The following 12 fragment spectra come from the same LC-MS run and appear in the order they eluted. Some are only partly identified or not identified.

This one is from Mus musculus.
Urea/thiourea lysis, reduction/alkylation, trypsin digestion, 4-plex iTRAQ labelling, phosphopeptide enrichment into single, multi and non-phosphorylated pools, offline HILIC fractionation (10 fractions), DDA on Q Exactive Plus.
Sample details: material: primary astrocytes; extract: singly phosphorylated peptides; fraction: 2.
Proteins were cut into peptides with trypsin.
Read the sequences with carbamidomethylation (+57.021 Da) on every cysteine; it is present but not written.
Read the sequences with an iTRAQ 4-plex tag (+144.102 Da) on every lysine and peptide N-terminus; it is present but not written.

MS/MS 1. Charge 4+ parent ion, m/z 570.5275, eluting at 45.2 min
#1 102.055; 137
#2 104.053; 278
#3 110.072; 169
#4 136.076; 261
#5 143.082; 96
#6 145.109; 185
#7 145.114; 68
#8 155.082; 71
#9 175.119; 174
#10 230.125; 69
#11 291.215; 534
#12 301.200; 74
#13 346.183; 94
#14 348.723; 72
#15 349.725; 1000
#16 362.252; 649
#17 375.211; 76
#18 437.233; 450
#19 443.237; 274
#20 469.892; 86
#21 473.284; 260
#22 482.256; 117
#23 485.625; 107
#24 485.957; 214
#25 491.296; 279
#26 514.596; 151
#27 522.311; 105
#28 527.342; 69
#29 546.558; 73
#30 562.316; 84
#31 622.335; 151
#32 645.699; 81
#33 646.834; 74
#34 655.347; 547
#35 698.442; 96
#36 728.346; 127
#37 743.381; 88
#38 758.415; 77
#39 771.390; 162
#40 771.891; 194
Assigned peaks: y1 +K (291.215), y2 +A (362.252), y3 +E (491.296), y4 +M (622.335), b10+++ (469.892), y3-H2O (473.284), y5-H2O++ (346.183), b8-H3PO4++ (562.316), b10-H3PO4++ (655.347), imm(E) (102.055), imm(M) (104.053), imm(H) (110.072), imm(Y) (136.076), cleaved tag (145.109)
ID: ASEKHRGS(ph)ADYSMEAK
Match probability: 0.50
Also possible: AS(ph)EKHRGSADYSMEAK (prob. 0.40)
Neutral mass: 2278.081 Da

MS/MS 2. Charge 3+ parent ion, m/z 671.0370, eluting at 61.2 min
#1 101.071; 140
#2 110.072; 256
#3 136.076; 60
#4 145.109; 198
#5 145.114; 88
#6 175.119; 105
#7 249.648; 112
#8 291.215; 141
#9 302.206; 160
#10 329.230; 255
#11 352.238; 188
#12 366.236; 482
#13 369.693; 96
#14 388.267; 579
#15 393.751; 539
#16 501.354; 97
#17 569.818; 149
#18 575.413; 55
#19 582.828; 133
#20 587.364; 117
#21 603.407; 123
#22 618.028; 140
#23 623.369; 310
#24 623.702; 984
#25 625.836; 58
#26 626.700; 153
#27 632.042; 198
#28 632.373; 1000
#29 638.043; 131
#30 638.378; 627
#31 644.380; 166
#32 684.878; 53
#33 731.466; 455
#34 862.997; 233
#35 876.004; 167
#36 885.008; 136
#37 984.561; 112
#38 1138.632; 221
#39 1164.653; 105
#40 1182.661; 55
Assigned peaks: y1 +K (291.215), y2 +P (388.267), y3 +I (501.354), y4++ +R (329.230), y5++ +E (393.751), b3 +KSV (603.407), b3++ (302.206), b4 +Q (731.466), b4++ (366.236), y7-H3PO4 (984.561), y9-H3PO4 (1182.661), a3 (575.413), prec-H3PO4+++ (638.378), imm(Q) (101.071), cleaved tag (145.109)
ID: KSVQPTS(ph)EERIPK
Match probability: 0.80
Also possible: KSVQPT(ph)SEERIPK (prob. 0.15)
Neutral mass: 2010.089 Da

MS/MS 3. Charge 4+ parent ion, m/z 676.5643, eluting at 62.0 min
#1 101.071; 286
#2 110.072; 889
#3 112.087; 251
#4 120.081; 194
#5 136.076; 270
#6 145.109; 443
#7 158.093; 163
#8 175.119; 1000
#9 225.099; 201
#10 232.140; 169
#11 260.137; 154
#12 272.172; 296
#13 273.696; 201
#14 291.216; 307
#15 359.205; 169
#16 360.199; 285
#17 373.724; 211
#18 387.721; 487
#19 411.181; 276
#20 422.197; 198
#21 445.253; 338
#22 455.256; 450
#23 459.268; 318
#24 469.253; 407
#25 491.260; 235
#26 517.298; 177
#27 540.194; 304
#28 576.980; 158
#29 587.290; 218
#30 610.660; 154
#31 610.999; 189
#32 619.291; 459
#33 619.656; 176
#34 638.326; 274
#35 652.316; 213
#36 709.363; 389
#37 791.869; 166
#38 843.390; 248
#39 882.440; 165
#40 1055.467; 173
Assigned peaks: y1 +R (175.119), y3 +AN (360.199), y4 +V (459.268), y7 +SHC (843.390), y7++ (422.197), y9 +PD (1055.467), b4++ (387.721), b5++ +Y (469.253), y1-NH3 (158.093), y14-NH3++ (791.869), SH internal (225.099), imm(H) (110.072), imm(R-NH3) (112.087), imm(F) (120.081), imm(Y) (136.076), cleaved tag (145.109)
ID: EKNNYS(ph)PGRFSPDSHCVANR
Match probability: 0.50
Also possible: EKNNYSPGRFS(ph)PDSHCVANR (prob. 0.30); EKNNY(ph)SPGRFSPDSHCVANR (prob. 0.05)
Neutral mass: 2702.228 Da

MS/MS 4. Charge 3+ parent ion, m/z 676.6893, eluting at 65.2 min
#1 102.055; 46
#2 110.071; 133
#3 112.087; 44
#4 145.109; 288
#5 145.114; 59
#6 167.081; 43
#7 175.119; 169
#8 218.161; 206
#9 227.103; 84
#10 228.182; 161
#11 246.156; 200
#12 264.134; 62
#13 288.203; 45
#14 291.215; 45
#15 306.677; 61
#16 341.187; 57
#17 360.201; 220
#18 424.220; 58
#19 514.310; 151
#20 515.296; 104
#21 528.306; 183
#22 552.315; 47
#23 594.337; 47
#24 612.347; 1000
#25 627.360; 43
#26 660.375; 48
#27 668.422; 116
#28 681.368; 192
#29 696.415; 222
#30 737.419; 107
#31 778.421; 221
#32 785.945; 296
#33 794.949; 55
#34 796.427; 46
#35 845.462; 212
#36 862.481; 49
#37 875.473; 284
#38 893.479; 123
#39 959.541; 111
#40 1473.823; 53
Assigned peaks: y1 +R (175.119), y5 (515.296), y6 +P (612.347), y6++ (306.677), b1 +T (246.156), b2 +N (360.201), b7++ (528.306), y6-H2O (594.337), y7-H3PO4 (681.368), y7-H3PO4++ (341.187), y8-H3PO4 (778.421), y9-H3PO4 (875.473), y13-H3PO4 (1473.823), y13-H3PO4++ (737.419), y14-H3PO4++ (785.945), a1 (218.161), PPTQ internal (424.220), PPTQK internal (696.415), imm(R-NH3) (112.087), cleaved tag (145.109)
ID: TNPPTQKPPS(ph)PPVSGR
Match probability: 0.99
Theoretical neutral mass: 2027.0445 Da
Error: +0.8 ppm
Matched intensity: 70%
Cleavages seen: 6 of 15
Neutral mass: 2027.046 Da

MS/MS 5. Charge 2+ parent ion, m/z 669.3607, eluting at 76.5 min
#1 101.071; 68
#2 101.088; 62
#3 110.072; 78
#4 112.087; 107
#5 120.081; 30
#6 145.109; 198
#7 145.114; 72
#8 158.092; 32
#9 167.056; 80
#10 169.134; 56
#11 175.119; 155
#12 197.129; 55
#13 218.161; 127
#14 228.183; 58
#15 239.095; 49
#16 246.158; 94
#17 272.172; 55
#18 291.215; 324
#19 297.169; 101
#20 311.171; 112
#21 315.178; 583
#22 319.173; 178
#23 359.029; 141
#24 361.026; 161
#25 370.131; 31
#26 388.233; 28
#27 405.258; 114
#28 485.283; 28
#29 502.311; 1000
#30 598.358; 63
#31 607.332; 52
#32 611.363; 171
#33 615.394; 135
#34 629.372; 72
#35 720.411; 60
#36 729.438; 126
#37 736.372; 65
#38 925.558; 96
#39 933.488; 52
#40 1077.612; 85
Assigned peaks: y1 +K (291.215), y2 +N (405.258), y3 +P (502.311), y4 +L (615.394), y5 +N (729.438), y7 +PV (925.558), b1 +T (246.158), y2-NH3 (388.233), y3-NH3 (485.283), b2-H3PO4 (315.178), a1 (218.161), PV-CO internal (169.134), PV internal (197.129), PVN internal (311.171), cleaved tag (145.109)
ID: TS(ph)PVNLPNK
Match probability: 0.99
Theoretical neutral mass: 1336.6996 Da
Error: +5.4 ppm
Matched intensity: 60%
Cleavages seen: 7 of 8
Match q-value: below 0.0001
Neutral mass: 1336.707 Da

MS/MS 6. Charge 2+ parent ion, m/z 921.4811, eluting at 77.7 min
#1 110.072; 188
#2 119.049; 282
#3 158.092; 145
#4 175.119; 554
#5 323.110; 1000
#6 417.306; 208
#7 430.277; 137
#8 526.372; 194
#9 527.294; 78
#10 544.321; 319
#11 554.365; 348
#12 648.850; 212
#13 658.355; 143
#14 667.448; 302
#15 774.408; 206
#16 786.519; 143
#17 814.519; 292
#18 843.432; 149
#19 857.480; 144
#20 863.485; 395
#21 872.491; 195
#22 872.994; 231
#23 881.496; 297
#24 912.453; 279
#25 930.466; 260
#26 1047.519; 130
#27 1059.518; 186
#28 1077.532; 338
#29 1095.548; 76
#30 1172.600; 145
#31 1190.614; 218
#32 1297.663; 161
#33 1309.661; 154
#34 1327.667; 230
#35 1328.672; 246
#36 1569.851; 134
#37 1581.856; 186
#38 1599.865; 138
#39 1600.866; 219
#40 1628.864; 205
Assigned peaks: y1 +R (175.119), y4 +LAA (430.277), y5 +N (544.321), y7 +TE (774.408), b1 +K (417.306), b2 +H (554.365), b3 +L (667.448), b4 +F (814.519), y1-NH3 (158.092), y5-NH3 (527.294), y8-H3PO4 (843.432), y9-H3PO4 (930.466), y10-H3PO4 (1077.532), y11-H3PO4 (1190.614), y12-H3PO4 (1327.667), b12-H3PO4 (1569.851), a2 (526.372), a4 (786.519), prec-H3PO4++ (872.491), imm(H) (110.072), prec-H3PO4++ iso1 (872.994), y12-H3PO4 iso1 (1328.672)
ID: KHLFSS(ph)TENLAAR
Match probability: 0.90
Also possible: KHLFSST(ph)ENLAAR (prob. 0.05)
Theoretical neutral mass: 1840.9440 Da
Error: +2.0 ppm
Matched intensity: 54%
Cleavages seen: 8 of 12
Neutral mass: 1840.948 Da

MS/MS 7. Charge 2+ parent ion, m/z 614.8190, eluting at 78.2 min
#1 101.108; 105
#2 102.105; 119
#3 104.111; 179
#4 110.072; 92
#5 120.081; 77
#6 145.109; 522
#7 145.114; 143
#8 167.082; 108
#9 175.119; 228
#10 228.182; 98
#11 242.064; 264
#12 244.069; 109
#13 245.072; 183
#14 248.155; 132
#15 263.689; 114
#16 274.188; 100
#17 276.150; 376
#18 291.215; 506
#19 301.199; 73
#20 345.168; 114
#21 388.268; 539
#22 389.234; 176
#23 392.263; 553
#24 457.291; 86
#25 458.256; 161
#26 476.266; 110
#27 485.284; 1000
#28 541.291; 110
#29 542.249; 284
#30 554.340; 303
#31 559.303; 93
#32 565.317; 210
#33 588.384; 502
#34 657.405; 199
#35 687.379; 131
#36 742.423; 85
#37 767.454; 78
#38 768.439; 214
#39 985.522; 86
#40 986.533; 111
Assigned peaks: y1 +K (291.215), y2 +P (388.268), b1 +M (276.150), b2 +I (389.234), b3 +S (476.266), y1-NH3 (274.188), y3-H3PO4 (457.291), y4-H3PO4 (554.340), y6-H3PO4 (742.423), b3-H2O (458.256), b4-H2O (559.303), a1 (248.155), cleaved tag (145.109)
ID: MISTPS(ph)PK
Match probability: 0.90
Also possible: MIST(ph)PSPK (prob. 0.10)
Theoretical neutral mass: 1227.6178 Da
Error: +4.6 ppm
Matched intensity: 37%
Cleavages seen: 5 of 7
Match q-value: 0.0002
Neutral mass: 1227.623 Da

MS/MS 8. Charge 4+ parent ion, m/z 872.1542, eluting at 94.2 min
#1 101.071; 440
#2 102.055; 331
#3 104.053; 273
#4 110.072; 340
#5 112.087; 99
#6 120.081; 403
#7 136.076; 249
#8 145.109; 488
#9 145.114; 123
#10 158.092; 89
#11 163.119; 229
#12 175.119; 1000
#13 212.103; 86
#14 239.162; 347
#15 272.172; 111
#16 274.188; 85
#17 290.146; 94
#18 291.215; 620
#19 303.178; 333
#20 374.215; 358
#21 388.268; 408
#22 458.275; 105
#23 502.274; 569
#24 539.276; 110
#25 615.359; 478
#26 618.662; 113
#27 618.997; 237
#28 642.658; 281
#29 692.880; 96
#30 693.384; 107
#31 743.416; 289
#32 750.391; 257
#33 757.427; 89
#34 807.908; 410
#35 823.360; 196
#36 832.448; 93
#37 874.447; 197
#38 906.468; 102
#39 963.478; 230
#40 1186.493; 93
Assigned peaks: y1 +R (175.119), y2 +Q (303.178), y4 +QA (502.274), y5 +L (615.359), y6 +Q (743.416), y7 +M (874.447), b2 +TQ (374.215), b9++ (692.880), b10++ +D (750.391), b11++ +D (807.908), y1-NH3 (158.092), b14-H3PO4++ (963.478), imm(Q) (101.071), imm(E) (102.055), imm(M) (104.053), imm(R-NH3) (112.087), cleaved tag (145.109), b9++ iso1 (693.384)
ID: TQWKRPSPDDDLT(ph)DEDNDDMQLQAQR
Match probability: 0.90
Theoretical neutral mass: 3484.5446 Da
Error: +12.4 ppm
Matched intensity: 57%
Cleavages seen: 10 of 25
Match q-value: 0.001
Neutral mass: 3484.588 Da

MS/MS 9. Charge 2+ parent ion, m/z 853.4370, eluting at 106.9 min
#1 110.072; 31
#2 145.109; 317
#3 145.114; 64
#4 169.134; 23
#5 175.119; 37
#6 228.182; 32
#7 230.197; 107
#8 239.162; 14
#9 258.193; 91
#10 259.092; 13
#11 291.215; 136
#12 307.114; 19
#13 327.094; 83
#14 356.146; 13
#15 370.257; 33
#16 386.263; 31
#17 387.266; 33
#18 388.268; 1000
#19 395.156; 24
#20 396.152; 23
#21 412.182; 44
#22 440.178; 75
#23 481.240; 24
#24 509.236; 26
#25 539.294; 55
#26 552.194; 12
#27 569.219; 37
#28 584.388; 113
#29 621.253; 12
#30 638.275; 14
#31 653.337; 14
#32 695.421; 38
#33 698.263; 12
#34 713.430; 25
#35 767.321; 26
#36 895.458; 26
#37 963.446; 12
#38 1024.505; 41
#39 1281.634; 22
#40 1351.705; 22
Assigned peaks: y1 +K (291.215), y2 +P (388.268), y4 +PV (584.388), y5 +E (713.430), b1 +I (258.193), y2-H2O (370.257), y5-H2O (695.421), b4-H3PO4 (539.294), b5-H3PO4 (653.337), b7-H3PO4 (895.458), b8-H3PO4 (1024.505), a1 (230.197), EE internal (259.092), EEP internal (356.146), cleaved tag (145.109)
ID: IPS(ph)DNLEEPVPK
Match probability: 0.99
Theoretical neutral mass: 1704.8579 Da
Error: +0.9 ppm
Matched intensity: 73%
Cleavages seen: 5 of 11
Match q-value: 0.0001
Neutral mass: 1704.859 Da

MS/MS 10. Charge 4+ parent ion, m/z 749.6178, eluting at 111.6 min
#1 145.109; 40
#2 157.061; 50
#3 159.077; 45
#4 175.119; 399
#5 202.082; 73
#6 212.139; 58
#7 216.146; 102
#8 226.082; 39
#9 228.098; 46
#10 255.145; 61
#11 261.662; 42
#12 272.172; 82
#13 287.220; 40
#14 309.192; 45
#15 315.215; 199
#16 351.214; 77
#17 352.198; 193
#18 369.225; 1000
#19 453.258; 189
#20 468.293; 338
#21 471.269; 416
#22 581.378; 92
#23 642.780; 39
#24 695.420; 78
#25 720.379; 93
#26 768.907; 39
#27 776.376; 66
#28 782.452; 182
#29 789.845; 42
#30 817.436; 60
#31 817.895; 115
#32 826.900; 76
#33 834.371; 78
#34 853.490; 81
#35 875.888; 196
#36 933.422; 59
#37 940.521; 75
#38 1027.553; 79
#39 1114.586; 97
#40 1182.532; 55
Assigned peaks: y1 +R (175.119), y2 +P (272.172), y3 +P (369.225), y4 +V (468.293), y5 +I (581.378), y6 +N (695.420), y7 +S (782.452), y8 +A (853.490), y9 +S (940.521), y10 +S (1027.553), y11 +S (1114.586), b1 +A (216.146), b2 +V (315.215), b10++ (642.780), b15++ (834.371), y2-NH3 (255.145), y3-H2O (351.214), y3-NH3 (352.198), b4-H3PO4 (471.269), b8-H3PO4 (933.422), b14-H2O++ (789.845), b16-H2O++ (875.888), a2 (287.220), SA internal (159.077), SN internal (202.082), cleaved tag (145.109)
ID: AVSS(ph)PPTS(ph)PRPGSAATISSSASNIVPPR
Match probability: 0.65
Also possible: AVS(ph)SPPTS(ph)PRPGSAATISSSASNIVPPR (prob. 0.15); AVSS(ph)PPT(ph)SPRPGSAATISSSASNIVPPR (prob. 0.10); AVSS(ph)PPTSPRPGS(ph)AATISSSASNIVPPR (prob. 0.05)
Neutral mass: 2994.442 Da

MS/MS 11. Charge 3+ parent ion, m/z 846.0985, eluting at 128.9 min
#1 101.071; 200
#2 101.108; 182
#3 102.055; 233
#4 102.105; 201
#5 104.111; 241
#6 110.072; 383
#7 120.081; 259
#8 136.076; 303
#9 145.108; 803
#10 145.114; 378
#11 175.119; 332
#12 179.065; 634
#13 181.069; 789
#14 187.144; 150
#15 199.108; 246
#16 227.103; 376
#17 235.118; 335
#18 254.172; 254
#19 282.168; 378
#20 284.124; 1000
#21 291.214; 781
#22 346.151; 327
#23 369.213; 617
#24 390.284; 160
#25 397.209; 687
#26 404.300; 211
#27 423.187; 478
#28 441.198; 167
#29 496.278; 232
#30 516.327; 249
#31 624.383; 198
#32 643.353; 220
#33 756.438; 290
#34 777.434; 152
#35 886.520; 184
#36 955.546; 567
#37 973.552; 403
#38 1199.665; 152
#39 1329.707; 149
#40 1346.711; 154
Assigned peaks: y1 +K (291.214), y2 +I (404.300), b1 +H (282.168), b6 (777.434), y6-H3PO4 (886.520), y7-H3PO4 (973.552), y10-H3PO4 (1346.711), a1 (254.172), PEG internal (284.124), PEGI internal (397.209), PEGIV internal (496.278), imm(Q) (101.071), imm(E) (102.055), imm(H) (110.072), cleaved tag (145.108)
ID: HPEGIVSEVEMLSS(ph)QERIK
Match probability: 0.85
Also possible: other (prob. 0.15)
Theoretical neutral mass: 2535.2648 Da
Error: +3.5 ppm
Matched intensity: 43%
Cleavages seen: 4 of 18
Neutral mass: 2535.274 Da

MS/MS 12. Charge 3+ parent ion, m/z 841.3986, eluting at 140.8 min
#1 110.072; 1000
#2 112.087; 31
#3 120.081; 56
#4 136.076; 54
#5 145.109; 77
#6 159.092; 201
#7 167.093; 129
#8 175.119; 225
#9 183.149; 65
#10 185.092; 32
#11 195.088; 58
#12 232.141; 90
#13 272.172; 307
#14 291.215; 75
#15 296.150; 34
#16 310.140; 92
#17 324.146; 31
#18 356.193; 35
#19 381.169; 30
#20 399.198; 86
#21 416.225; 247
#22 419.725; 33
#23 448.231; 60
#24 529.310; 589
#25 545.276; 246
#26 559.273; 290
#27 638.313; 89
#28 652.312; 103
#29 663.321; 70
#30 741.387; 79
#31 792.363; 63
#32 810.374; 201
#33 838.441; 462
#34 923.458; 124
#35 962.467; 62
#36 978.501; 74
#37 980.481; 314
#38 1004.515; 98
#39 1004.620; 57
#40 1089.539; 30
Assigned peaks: y1 +R (175.119), y4 +PGS (416.225), y5 +I (529.310), y7 +PD (741.387), y8 +P (838.441), y8++ (419.725), b1 +S (232.141), b7 (810.374), b8 +L (923.458), b9 +G (980.481), b10++ +H (559.273), b11++ +W (652.312), y4-NH3 (399.198), b6-H2O (663.321), b7-H2O (792.363), b9-H2O (962.467), GH-CO internal (167.093), GH internal (195.088), HW-CO internal (296.150), PPD internal (310.140), HW internal (324.146), GHW internal (381.169), imm(H) (110.072), imm(R-NH3) (112.087), imm(F) (120.081), imm(W) (159.092), cleaved tag (145.109)
ID: SFGSGTELGHWVTT(ph)PPDIPGSR
Match probability: 0.98
Theoretical neutral mass: 2521.1761 Da
Error: -0.8 ppm
Matched intensity: 80%
Cleavages seen: 11 of 21
Neutral mass: 2521.174 Da